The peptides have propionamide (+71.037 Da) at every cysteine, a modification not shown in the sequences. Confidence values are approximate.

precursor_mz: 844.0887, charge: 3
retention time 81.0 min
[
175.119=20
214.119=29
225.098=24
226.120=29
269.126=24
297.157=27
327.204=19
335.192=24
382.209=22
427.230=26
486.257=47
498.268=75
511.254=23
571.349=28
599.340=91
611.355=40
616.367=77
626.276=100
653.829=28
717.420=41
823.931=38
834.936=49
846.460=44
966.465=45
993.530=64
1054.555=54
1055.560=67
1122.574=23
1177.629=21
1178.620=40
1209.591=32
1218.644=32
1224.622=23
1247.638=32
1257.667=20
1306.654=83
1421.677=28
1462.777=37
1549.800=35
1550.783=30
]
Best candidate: DKEIIPGNLEDPSEFETPALSTK
Confidence: 99%
Mods: none; Elemental formula: C111H176N26O41; Theoretical neutral mass: 2529.2486 Da; Mass error: -1.7 ppm; Organism: Homo sapiens; Residues the ladder does not order: D1-I4, P6-E10, P18-L20, S21-K23
Interpreted peaks:
ion	m/z
b2-18	226.120
internal PGN	269.126
y3	335.192
internal IPGN	382.209
b4	486.257
internal PGNLE	511.254
a5	571.349
b5	599.340
y6	616.367
internal PGNLED	626.276
y12(2+)	653.829
y7	717.420
y8	846.460
y18(2+)	966.465
y9	993.530
y10	1122.574
y11	1209.591
b11	1224.622
y12	1306.654
y13	1421.677

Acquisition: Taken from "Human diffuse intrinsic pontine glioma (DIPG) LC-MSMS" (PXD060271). Organism: Homo sapiens. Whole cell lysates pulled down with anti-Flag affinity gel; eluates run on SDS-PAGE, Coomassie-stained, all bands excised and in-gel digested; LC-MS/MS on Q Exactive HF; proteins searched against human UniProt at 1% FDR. The protease used was trypsin. Mass spectrometer: Q Exactive HF. Fragmentation method: HCD.